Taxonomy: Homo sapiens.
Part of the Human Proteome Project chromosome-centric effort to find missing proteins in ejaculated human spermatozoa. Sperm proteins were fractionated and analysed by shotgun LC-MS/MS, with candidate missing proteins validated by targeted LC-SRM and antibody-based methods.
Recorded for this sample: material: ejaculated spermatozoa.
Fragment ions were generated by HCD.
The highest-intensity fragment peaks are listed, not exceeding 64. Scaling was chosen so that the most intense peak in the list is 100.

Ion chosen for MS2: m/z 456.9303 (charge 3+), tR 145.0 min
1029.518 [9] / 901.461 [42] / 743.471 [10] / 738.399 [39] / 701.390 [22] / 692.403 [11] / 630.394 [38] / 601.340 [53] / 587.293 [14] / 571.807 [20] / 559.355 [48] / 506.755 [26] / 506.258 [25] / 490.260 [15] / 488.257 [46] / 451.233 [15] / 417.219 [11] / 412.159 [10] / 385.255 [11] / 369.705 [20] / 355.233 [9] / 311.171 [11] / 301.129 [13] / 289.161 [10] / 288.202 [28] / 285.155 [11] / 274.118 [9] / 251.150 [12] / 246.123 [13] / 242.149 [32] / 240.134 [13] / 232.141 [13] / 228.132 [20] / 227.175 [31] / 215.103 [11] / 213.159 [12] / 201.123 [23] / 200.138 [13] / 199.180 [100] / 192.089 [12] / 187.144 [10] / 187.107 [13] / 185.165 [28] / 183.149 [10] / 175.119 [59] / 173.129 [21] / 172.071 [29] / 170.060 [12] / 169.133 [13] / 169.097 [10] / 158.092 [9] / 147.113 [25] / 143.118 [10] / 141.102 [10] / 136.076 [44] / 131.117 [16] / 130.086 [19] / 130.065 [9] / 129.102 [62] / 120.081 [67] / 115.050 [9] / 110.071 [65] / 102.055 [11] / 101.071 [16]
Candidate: LLIQYHLAQGGR
How sure: 99%
Competing matches: none
PTMs: none; Elemental formula: C62H101N19O16; Theoretical neutral mass: 1367.7674 Da; Precursor error: +1.2 ppm; Protein match: A-kinase anchor protein 3 (AKAP3, O75969); Location: 533-544; Taxon: Homo sapiens; Neutral mass: 1367.769 Da; Residues the ladder does not order: none
Explained peaks: {"imm(Q)": 101.071, "imm(H)": 110.071, "int GG": 115.050, "imm(Y)": 136.076, "y1-NH3": 158.092, "y1": 175.119, "a2": 199.180, "b2": 227.175, "y2": 232.141, "int IQ": 242.149, "int HL": 251.150, "y3": 289.161, "int YH": 301.129, "int LIQ": 355.233, "y7^2": 369.705, "y4": 417.219, "y8^2": 451.233, "y5": 488.257, "y9-NH3^2": 506.755, "y10^2": 571.807, "y6": 601.340, "y7": 738.399, "y8": 901.461, "y9": 1029.518}